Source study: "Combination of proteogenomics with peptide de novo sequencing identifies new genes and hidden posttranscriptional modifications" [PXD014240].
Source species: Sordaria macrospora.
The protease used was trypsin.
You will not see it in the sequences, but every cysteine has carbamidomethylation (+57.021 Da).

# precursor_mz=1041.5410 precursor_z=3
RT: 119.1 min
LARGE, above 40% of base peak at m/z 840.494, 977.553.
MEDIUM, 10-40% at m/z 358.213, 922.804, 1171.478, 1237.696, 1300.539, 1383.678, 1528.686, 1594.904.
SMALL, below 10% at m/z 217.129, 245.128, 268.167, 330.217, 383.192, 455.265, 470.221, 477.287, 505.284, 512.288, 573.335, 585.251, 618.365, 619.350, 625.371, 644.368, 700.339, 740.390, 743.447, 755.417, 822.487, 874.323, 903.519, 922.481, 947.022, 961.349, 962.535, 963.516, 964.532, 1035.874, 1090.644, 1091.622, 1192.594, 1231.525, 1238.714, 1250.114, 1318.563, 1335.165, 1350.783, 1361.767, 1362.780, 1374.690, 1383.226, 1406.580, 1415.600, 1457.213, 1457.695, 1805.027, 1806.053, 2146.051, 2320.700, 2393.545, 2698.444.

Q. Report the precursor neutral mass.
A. Neutral mass: 3121.601 Da; formula: (m/z − 1.00728) × 3.

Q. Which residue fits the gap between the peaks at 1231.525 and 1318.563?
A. For a gap of 87.038, the match is serine (S), with residue mass 87.032.

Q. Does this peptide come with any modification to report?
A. No modification to report.

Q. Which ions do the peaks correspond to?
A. internal-PF at 245.128; internal-PGL at 268.167; a3 at 330.217; b3 at 358.213; internal-PGLD at 383.192; b4 at 455.265; internal-PGLDS at 470.221; internal-PFLF at 505.284; b5 at 512.288; y5 at 573.335; internal-PGLDSD at 585.251; internal-PFLFL at 618.365; y11++ at 619.350; b6 at 625.371; y6 at 644.368; b7 at 740.390; y7 at 743.447; internal-PFLFLH at 755.417; y8-H2O at 822.487; y8 at 840.494; y9 at 977.553; parent-NH3+++ at 1035.874; y10 at 1090.644; b11 at 1231.525; y11 at 1237.696; b12-H2O at 1300.539; b12 at 1318.563; y12 at 1350.783; y25-NH3++ at 1374.690; y25++ at 1383.226; b13 at 1415.600; b14 at 1528.686; y14 at 1594.904; y16 at 1805.027; b19 at 2146.051

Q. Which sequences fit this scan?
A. LPFPGLDSDCESPLPFLFLHPVAGIIDR (high)

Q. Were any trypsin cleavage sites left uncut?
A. Missed sites: 0.

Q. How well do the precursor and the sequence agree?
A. The calculated m/z is 1041.5388, so the error is +2.1 ppm.

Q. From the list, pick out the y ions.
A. y5, y6, y7, y8, y9, y10, y11, y12, y14, y16 and y25.